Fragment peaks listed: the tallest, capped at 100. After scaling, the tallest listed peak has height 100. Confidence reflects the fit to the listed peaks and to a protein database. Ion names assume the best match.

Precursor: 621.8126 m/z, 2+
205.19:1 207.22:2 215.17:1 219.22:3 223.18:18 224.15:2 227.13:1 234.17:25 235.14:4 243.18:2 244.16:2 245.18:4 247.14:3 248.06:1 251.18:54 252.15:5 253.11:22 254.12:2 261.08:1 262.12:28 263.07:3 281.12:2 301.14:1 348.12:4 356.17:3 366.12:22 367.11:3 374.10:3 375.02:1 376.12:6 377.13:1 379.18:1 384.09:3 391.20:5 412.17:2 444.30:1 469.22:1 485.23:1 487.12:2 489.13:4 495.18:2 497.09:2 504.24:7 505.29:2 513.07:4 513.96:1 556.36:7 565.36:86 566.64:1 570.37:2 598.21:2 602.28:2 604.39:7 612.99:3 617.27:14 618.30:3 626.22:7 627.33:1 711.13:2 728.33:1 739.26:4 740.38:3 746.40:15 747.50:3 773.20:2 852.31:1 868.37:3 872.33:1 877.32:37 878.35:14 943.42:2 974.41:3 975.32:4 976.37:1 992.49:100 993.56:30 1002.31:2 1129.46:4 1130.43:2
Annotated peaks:
262.12,y(2) +SR
391.20,y(3) +E
504.24,y(4) +L
617.27,y(5) +L
746.40,y(6) +E
877.32,y(7) +M
992.49,y(8) +D
1129.46,y(9) +H
565.36,y(9)^2
251.18,b(2) +IH
366.12,b(3) +D
626.22,b(5) +ME
739.26,b(6) +L
244.16,y(2)-H2O
245.18,y(2)-NH3
374.10,y(3)-NH3
487.12,y(4)-NH3
974.41,y(8)-H2O
975.32,y(8)-NH3
234.17,b(2)-NH3
348.12,b(3)-H2O
223.18,a(2)
598.21,a(5)
367.11,b(3) isotope
375.02,y(3)-NH3 isotope
505.29,y(4) isotope
618.30,y(5) isotope
627.33,b(5) isotope
747.50,y(6) isotope
878.35,y(7) isotope
976.37,y(8)-NH3 isotope
993.56,y(8) isotope
1130.43,y(9) isotope
Interpretation: IHDMELLESR (prob. 99%)
Formula: C52H87N15O18S
Mass error: +2.6 ppm
Share of listed intensity explained: 80%
Bonds covered: 8 of 9
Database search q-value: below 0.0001
Measured neutral mass: 1241.611 Da
Order not fixed by the main ion series: S9-R10

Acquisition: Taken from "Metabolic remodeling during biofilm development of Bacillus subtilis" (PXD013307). The analysed material came from Bacillus subtilis subsp. subtilis NCIB 3610 = ATCC 6051 = DSM 10. Recorded for this sample: strain: NCIB 3610; material: pellicle biofilm cells; time: 28 h. Enzyme: trypsin. Fragmented using HCD. Fragment masses are of low resolution, good to about 0.5 m/z.